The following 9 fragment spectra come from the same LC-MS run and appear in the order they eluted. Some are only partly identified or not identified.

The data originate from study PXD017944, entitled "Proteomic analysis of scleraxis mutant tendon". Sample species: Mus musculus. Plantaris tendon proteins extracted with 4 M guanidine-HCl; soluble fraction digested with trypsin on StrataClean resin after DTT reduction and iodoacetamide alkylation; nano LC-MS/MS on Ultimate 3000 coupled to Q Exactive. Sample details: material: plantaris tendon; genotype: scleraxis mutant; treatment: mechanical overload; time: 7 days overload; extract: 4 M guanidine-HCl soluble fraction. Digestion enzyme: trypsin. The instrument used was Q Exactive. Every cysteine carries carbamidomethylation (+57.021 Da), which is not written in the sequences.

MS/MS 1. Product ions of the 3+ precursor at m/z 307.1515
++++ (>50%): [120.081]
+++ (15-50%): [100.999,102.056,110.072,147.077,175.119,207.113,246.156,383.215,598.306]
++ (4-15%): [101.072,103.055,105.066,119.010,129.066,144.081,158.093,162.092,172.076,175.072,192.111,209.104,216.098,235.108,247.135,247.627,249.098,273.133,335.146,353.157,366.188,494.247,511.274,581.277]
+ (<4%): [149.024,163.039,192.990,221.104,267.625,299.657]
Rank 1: SSFSQHAR (prob. 99%)
Error: +2.1 ppm
Bonds covered: 6 of 7
Order not fixed by the main ion series: none
Fragment matches: 101.072 = immonium Q | 110.072 = immonium H | 120.081 = immonium F | 147.077 = a2 | 158.093 = y1-NH3 | 175.072 = b2 | 175.119 = y1 | 192.111 = y3(2+) | 207.113 = int SF-CO | 209.104 = int HA | 216.098 = int SQ | 235.108 = int SF | 246.156 = y2 | 247.627 = y4-NH3(2+) | 299.657 = y5(2+) | 335.146 = int SQH-H2O | 353.157 = int SQH | 366.188 = y3-NH3 | 383.215 = y3 | 494.247 = y4-NH3 | 511.274 = y4 | 581.277 = y5-NH3 | 598.306 = y5

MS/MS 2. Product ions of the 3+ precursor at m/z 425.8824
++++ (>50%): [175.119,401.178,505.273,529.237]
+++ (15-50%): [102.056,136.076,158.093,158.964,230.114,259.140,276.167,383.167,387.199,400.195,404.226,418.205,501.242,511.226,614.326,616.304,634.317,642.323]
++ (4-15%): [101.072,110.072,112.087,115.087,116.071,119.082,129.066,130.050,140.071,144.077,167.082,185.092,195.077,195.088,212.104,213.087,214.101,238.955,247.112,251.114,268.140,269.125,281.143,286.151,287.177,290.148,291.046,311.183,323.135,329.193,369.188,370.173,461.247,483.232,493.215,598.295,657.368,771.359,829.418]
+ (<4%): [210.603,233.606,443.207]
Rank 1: ERDQLETQTR (prob. 99%)
Error: +3.0 ppm
Bonds covered: 8 of 9
Order not fixed by the main ion series: E1-R2
Fragment matches: 101.072 = immonium Q | 102.056 = a1 | 112.087 = immonium R-NH3 | 158.093 = y1-NH3 | 175.119 = y1 | 212.104 = int TQ-H2O | 230.114 = int TQ | 259.140 = y2-NH3 | 268.140 = b2-H2O | 269.125 = b2-NH3 | 276.167 = y2 | 286.151 = b2 | 383.167 = b3-H2O | 387.199 = y3-NH3 | 400.195 = int RDQ | 401.178 = b3 | 404.226 = y3 | 501.242 = a4 | 505.273 = y4 | 511.226 = b4-H2O | 529.237 = b4 | 614.326 = a5 | 616.304 = y5-H2O | 634.317 = y5 | 642.323 = b5 | 771.359 = b6

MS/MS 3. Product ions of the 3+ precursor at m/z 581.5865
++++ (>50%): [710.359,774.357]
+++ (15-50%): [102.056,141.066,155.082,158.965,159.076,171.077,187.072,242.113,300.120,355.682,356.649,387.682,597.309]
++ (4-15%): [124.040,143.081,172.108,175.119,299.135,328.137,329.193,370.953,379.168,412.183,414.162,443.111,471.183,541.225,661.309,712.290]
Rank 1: unknown

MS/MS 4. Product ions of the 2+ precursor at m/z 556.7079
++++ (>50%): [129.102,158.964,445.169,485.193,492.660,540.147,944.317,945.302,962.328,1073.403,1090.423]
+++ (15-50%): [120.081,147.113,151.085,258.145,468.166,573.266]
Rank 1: not identified

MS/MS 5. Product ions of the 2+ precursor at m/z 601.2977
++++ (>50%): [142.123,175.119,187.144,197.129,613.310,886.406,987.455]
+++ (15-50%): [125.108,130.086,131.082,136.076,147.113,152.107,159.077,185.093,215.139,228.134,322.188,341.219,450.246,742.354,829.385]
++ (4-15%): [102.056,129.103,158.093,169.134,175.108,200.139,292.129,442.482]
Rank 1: LTTGSEYQFR (prob. 99%)
Error: +2.8 ppm
Bonds covered: 8 of 9
Order not fixed by the main ion series: L1-T2
Fragment matches: 102.056 = immonium E | 131.082 = int TG-CO | 136.076 = immonium Y | 158.093 = y1-NH3 | 159.077 = int TG | 175.119 = y1 | 187.144 = a2 | 197.129 = b2-H2O | 215.139 = b2 | 292.129 = int YQ | 322.188 = y2 | 450.246 = y3 | 613.310 = y4 | 742.354 = y5 | 829.385 = y6 | 886.406 = y7 | 987.455 = y8

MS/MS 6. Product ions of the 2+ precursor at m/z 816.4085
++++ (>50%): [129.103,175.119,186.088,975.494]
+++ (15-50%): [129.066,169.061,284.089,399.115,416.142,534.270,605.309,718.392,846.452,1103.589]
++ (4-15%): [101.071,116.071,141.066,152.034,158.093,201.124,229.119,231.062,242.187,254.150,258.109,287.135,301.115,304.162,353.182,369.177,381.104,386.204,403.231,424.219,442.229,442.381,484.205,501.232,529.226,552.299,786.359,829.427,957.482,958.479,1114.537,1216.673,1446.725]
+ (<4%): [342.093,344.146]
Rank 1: GQDDLKEQLAMVER (prob. 99%)
Error: +2.4 ppm
Bonds covered: 12 of 13
Order not fixed by the main ion series: G1-Q2
Fragment matches: 101.071 = immonium Q | 158.093 = a2 | 169.061 = b2-NH3 | 175.119 = y1 | 186.088 = b2 | 201.124 = int DL-CO | 229.119 = int DL | 231.062 = int DD | 242.187 = int LK | 258.109 = int EQ | 284.089 = b3-NH3 | 287.135 = y2-NH3 | 301.115 = b3 | 304.162 = y2 | 344.146 = int DDL | 386.204 = y3-NH3 | 399.115 = b4-NH3 | 403.231 = y3 | 416.142 = b4 | 442.229 = int EQLA | 501.232 = a5 | 529.226 = b5 | 534.270 = y4 | 552.299 = y9(2+) | 605.309 = y5 | 718.392 = y6 | 786.359 = b7 | 829.427 = y7-NH3 | 846.452 = y7 | 957.482 = y8-H2O | 975.494 = y8 | 1103.589 = y9 | 1216.673 = y10 | 1446.725 = y12

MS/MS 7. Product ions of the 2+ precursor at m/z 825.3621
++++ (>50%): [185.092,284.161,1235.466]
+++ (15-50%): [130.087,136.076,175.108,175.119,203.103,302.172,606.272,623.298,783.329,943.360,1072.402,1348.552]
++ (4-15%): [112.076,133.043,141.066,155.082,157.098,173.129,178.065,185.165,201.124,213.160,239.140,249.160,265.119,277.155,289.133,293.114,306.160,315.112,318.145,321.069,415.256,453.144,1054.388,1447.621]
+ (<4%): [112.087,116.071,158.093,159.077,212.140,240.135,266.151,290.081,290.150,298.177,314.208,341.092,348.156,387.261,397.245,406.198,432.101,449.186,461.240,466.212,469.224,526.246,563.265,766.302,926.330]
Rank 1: TTVLYECCPGYMR (prob. 99%)
Error: +3.0 ppm
Bonds covered: 11 of 12
Order not fixed by the main ion series: none
Fragment matches: 112.087 = immonium R-NH3 | 133.043 = immonium C(cam) | 136.076 = immonium Y | 155.082 = int PG | 158.093 = y1-NH3 | 173.129 = int TV-CO | 175.108 = a2 | 175.119 = y1 | 185.092 = b2-H2O | 185.165 = int VL-CO | 201.124 = int TV | 203.103 = b2 | 213.160 = int VL | 249.160 = int LY-CO | 265.119 = int YE-CO | 277.155 = int LY | 284.161 = b3-H2O | 289.133 = y2-NH3 | 290.081 = int EC | 293.114 = int YE | 302.172 = b3 | 306.160 = y2 | 314.208 = int TVL | 315.112 = int CPG | 318.145 = int PGY | 321.069 = int CC | 387.261 = a4 | 397.245 = b4-H2O | 406.198 = int LYE | 415.256 = b4 | 449.186 = int PGYM | 453.144 = int YEC | 469.224 = y3 | 526.246 = y4 | 606.272 = y5-NH3 | 623.298 = y5 | 766.302 = y6-NH3 | 783.329 = y6 | 926.330 = y7-NH3 | 943.360 = y7 | 1054.388 = y8-H2O | 1072.402 = y8 | 1235.466 = y9 | 1348.552 = y10 | 1447.621 = y11

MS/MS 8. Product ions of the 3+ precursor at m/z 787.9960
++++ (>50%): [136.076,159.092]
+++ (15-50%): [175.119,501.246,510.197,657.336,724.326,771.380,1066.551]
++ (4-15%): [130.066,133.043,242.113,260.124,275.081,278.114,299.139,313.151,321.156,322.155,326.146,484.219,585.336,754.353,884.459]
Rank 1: GGYWYNCCTDSNLNGVYYR (prob. 90%)
Error: +3.5 ppm
Bonds covered: 6 of 18
Order not fixed by the main ion series: G1-Y3, W4-N12, G15-V16
Fragment matches: 133.043 = immonium C(cam) | 136.076 = immonium Y | 159.092 = immonium W | 175.119 = y1 | 275.081 = int NC | 278.114 = b3 | 321.156 = y2-NH3 | 484.219 = y3-NH3 | 501.246 = y3 | 657.336 = y5 | 754.353 = y6-NH3 | 771.380 = y6 | 884.459 = y7

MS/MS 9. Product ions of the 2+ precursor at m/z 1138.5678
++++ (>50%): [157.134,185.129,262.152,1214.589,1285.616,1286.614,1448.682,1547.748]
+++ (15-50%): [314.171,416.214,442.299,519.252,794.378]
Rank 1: ALESTGAVVYAGSLYFQGAESR (prob. 90%)
Error: +3.9 ppm
Bonds covered: 9 of 21
Order not fixed by the main ion series: A1-L2, S4-V8, G12-Y15, F16-Q17, G18-E20, S21-R22
Fragment matches: 157.134 = a2 | 185.129 = b2 | 262.152 = y2 | 314.171 = b3 | 519.252 = y5 | 794.378 = y7 | 1214.589 = y11 | 1285.616 = y12 | 1286.614 = y12 13C | 1448.682 = y13 | 1547.748 = y14